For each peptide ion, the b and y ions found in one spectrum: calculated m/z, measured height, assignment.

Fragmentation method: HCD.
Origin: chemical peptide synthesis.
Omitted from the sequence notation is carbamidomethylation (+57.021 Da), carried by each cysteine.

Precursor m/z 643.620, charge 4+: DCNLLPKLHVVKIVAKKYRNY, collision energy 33
182.081 / 17 (y(1))
276.065 / 66 (b(2))
296.124 / 1 (y(2))
372.195 / 7 (y(5)++)
390.108 / 33 (b(3))
436.243 / 6 (y(6)++)
452.225 / 6 (y(3))
471.761 / 6 (y(7)++)
503.192 / 19 (b(4))
521.296 / 7 (y(8)++)
539.991 / 8 (y(13)+++)
546.287 / 4 (b(9)++)
577.686 / 5 (y(14)+++)
577.838 / 7 (y(9)++)
615.289 / 22 (y(4))
620.384 / 9 (y(15)+++)
641.885 / 11 (y(10)++)
652.735 / 88 (y(16)+++)
653.064 / 100 (b(17)+++)
690.430 / 29 (y(17)+++)
691.419 / 23 (y(11)++)
728.124 / 7 (y(18)+++)
740.954 / 15 (y(12)++)
743.383 / 24 (y(5))
766.139 / 13 (y(19)+++)
809.483 / 18 (y(13)++)
866.025 / 15 (y(14)++)
871.478 / 10 (y(6))
930.073 / 4 (y(15)++)
942.516 / 11 (y(7))
978.599 / 27 (y(16)++)
979.093 / 28 (b(17)++)
1035.141 / 3 (y(17)++)
1041.584 / 9 (y(8))
1154.668 / 4 (y(9))
1282.763 / 1 (y(10))

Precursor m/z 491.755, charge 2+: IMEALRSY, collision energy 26
182.081 / 4 (y(1))
245.132 / 22 (b(2))
269.113 / 3 (y(2))
374.174 / 5 (b(3))
425.214 / 5 (y(3))
435.213 / 8 (y(7)++)
445.212 / 2 (b(4))
538.298 / 8 (y(4))
609.336 / 22 (y(5))
714.397 / 2 (b(6))
738.378 / 100 (y(6))
801.429 / 2 (b(7))
869.419 / 32 (y(7))

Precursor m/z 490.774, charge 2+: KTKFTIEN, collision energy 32
133.061 / 100 (y(1))
230.150 / 15 (b(2))
262.103 / 20 (y(2))
303.684 / 3 (b(5)++)
358.245 / 10 (b(3))
360.226 / 2 (b(6)++)
424.747 / 5 (b(7)++)
476.235 / 3 (y(4))
505.313 / 6 (b(4))
606.361 / 41 (b(5))
623.304 / 5 (y(5))
719.445 / 31 (b(6))
751.398 / 12 (y(6))
848.488 / 30 (b(7))
852.446 / 30 (y(7))

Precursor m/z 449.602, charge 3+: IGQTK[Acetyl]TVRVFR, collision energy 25
171.113 / 4 (b(2))
299.171 / 1 (b(3))
389.240 / 2 (y(6)++)
400.219 / 1 (b(4))
474.293 / 3 (y(7)++)
524.817 / 18 (y(8)++)
588.846 / 23 (y(9)++)
617.357 / 100 (y(10)++)

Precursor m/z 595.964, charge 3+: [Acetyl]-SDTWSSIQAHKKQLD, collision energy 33
134.045 / 4 (y(1))
245.077 / 4 (b(2))
247.129 / 6 (y(2))
346.124 / 22 (b(3))
375.187 / 4 (y(3))
384.722 / 2 (y(6)++)
420.240 / 3 (y(7)++)
484.270 / 9 (y(8)++)
503.282 / 12 (y(4))
532.204 / 1 (b(4))
540.812 / 10 (y(9)++)
584.328 / 25 (y(10)++)
627.844 / 100 (y(11)++)
631.377 / 11 (y(5))
720.883 / 53 (y(12)++)
768.436 / 14 (y(6))
771.407 / 8 (y(13)++)
828.921 / 7 (y(14)++)
839.473 / 13 (y(7))
967.532 / 5 (y(8))
1080.616 / 2 (y(9))
1167.648 / 4 (y(10))
1254.680 / 3 (y(11))

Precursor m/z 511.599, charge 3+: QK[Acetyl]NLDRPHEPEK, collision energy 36
147.113 / 71 (y(1))
276.155 / 18 (y(2))
299.171 / 8 (b(2))
368.685 / 2 (y(6)++)
373.208 / 100 (y(3))
446.735 / 27 (y(7)++)
502.251 / 13 (y(4))
504.249 / 21 (y(8)++)
560.791 / 24 (y(9)++)
580.794 / 2 (b(9)++)
617.812 / 62 (y(10)++)
629.320 / 3 (b(10)++)
639.310 / 3 (y(5))
693.842 / 9 (b(11)++)
702.865 / 9 (y(11)++)
736.362 / 10 (y(6))
1007.490 / 8 (y(8))

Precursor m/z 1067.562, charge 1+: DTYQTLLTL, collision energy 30
217.082 / 27 (b(2))
233.150 / 14 (y(2))
346.234 / 7 (y(3))
380.145 / 21 (b(3))
508.204 / 31 (b(4))
609.251 / 100 (b(5))
722.336 / 39 (b(6))
835.420 / 10 (b(7))